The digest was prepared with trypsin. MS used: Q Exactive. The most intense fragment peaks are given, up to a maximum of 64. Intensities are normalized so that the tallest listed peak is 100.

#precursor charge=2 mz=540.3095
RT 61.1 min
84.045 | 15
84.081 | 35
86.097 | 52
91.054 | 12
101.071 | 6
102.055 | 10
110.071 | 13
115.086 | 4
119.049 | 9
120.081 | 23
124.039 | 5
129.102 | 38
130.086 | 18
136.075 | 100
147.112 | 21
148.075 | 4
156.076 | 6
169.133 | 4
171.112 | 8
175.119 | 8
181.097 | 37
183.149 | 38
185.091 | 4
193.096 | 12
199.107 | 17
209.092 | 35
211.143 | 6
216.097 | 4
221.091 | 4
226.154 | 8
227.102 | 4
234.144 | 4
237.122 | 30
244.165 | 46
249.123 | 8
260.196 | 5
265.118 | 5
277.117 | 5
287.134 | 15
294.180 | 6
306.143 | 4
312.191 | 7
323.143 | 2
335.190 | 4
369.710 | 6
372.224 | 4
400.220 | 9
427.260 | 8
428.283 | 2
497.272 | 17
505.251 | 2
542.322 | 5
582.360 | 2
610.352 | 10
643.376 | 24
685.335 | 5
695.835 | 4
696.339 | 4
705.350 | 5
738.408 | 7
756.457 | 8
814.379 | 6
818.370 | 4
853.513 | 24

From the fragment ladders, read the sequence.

The precursor is at m/z 540.3095, its charge is 2+, and its neutral mass is 1078.604 Da.

y series, read from the C-terminus, beginning at water plus a proton (19.018):
y1 147.112: +128.094 = K
y2 244.165: +97.053 = P
y4 428.283: +184.118 = a gap (could be A + L/I, in either order)
y5 542.322: +114.039 = N
y6 643.376: +101.054 = T
y7 756.457: +113.081 = L/I
y8 853.513: +97.056 = P
From the last y ion to the whole peptide (MH+): 226.10 = a gap (could be E + P, in either order)

These steps get as far as <226.10>PLTN<184.118>PK, leaving the gaps open. Each L may be isoleucine.

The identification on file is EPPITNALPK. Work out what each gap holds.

The gap of 226.10 is EP, calculated 226.095.
The gap of 184.118 is AL, calculated 184.121.
Whole peptide: calculated 1078.602 Da, measured 1078.604.

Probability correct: 99%
Marked peaks: Imm-L/I (86.097); y(2) (244.165); y(1)-H2O (129.102); Imm-K-NH3 (84.081); b(2)-H2O (209.092); y(8) (853.513); y(6) (643.376); y(1) (147.112); y(1)-NH3 (130.086); a(2) (199.107); internal PITNA (497.272); Imm-E-H2O (84.045); internal TNA (287.134); internal PITNAL (610.352); a(1) (102.055); internal ITNA (400.220); y(7) (756.457); y(2)-H2O (226.154); y(8)++ (427.260); internal PIT (312.191); internal PIT-H2O (294.180); y(5) (542.322); b(7)-H2O (705.350); b(3)-H2O (306.143); b(2) (227.102); y(4) (428.283)